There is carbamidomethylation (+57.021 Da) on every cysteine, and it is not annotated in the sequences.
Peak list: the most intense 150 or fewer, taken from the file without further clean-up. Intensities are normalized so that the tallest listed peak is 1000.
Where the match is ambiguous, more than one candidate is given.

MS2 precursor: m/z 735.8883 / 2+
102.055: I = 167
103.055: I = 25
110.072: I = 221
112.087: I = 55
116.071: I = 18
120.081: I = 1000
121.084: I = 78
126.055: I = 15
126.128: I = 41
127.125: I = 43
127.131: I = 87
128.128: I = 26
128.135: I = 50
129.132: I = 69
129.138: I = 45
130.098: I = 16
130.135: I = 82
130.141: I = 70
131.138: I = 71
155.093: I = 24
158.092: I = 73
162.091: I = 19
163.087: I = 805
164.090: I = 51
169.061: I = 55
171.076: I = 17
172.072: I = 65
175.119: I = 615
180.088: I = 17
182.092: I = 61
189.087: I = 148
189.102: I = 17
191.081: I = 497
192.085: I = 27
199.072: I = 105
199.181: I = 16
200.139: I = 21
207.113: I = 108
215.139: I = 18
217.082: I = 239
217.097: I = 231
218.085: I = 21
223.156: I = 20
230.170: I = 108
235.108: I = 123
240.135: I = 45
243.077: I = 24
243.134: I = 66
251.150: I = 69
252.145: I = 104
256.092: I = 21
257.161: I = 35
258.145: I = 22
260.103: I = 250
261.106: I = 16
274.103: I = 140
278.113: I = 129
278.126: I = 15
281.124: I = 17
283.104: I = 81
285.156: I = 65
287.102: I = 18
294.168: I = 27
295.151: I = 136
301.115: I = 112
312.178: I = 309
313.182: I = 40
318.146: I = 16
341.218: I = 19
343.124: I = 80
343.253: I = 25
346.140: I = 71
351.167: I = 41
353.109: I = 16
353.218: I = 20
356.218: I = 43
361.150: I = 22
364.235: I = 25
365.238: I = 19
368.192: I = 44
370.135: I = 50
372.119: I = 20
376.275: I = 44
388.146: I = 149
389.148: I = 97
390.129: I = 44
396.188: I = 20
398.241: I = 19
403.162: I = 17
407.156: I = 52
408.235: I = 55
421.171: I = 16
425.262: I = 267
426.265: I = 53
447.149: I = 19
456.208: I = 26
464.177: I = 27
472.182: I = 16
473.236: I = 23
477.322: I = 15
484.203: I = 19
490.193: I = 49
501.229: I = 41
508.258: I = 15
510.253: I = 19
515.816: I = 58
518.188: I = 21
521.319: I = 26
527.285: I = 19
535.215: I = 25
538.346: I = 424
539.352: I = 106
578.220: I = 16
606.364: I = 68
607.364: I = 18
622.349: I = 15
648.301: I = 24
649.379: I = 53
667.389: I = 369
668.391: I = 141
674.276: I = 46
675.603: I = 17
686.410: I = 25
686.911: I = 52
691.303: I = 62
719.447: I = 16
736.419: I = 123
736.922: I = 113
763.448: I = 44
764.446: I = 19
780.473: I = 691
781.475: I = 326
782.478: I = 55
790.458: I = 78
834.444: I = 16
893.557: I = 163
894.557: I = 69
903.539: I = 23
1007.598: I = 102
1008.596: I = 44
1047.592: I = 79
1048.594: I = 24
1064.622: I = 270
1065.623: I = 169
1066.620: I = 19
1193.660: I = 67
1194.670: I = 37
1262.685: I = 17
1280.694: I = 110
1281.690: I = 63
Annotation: 102.055 (immonium E), 110.072 (immonium H), 112.087 (immonium R-NH3), 120.081 (immonium F), 121.084 (immonium F isotope), 158.092 (y1-NH3), 163.087 (a1), 164.090 (a1 isotope), 172.072 (internal GN), 175.119 (y1), 189.087 (internal SE-CO), 191.081 (b1), 192.085 (b1 isotope), 199.072 (internal SE-H2O), 215.139 (internal LE-CO), 217.082 (internal SE), 218.085 (internal SE isotope), 223.156 (internal LH-CO), 243.134 (internal LE), 251.150 (internal LH), 256.092 (internal SEG-H2O), 260.103 (b2-H2O), 261.106 (b2-H2O isotope), 274.103 (internal SEG), 278.113 (b2), 283.104 (internal EGN-H2O), 285.156 (internal GNI), 294.168 (y2-H2O), 295.151 (y2-NH3), 301.115 (internal EGN), 312.178 (y2), 313.182 (y2 isotope), 341.218 (internal NIL), 356.218 (internal ILE), 364.235 (internal LLH), 388.146 (internal SEGN), 398.241 (internal GNIL), 407.156 (b3), 408.235 (y3-NH3), 425.262 (y3), 426.265 (y3 isotope), 464.177 (b4), 521.319 (y4-NH3), 538.346 (y4), 539.352 (y4 isotope), 578.220 (b5), 649.379 (y5-H2O), 667.389 (y5), 668.391 (y5 isotope), 674.276 (b6-NH3), 691.303 (b6), 763.448 (y6-NH3), 764.446 (y6-NH3 isotope), 780.473 (y6), 781.475 (y6 isotope), 782.478 (y6 2nd isotope), 893.557 (y7), 894.557 (y7 isotope), 1007.598 (y8), 1008.596 (y8 isotope), 1047.592 (y9-NH3), 1048.594 (y9-NH3 isotope), 1064.622 (y9), 1065.623 (y9 isotope), 1066.620 (y9 2nd isotope), 1193.660 (y10), 1194.670 (y10 isotope), 1262.685 (y11-H2O), 1280.694 (y11), 1281.690 (y11 isotope)
Likeliest peptide: (+43.01)-FSEGNILELLHR (99%)
Mods: carbamylation on the N-terminus | Chemical formula: C65H103N19O20 | Mass error: -0.4 ppm | Explained intensity: 75% | Bond coverage: 11 of 11 | Taxon: Homo sapiens | Precursor neutral mass: 1469.762 Da | Order not shown by the fragments: none

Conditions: Organism of origin: Homo sapiens. Recorded for this sample: strain: U1810; material: lung cancer cell line cells; time: 32 h after transfection; method: TMT-10plex, HiRIEF, Q Exactive. Protease: trypsin. The fragmentation method was HCD.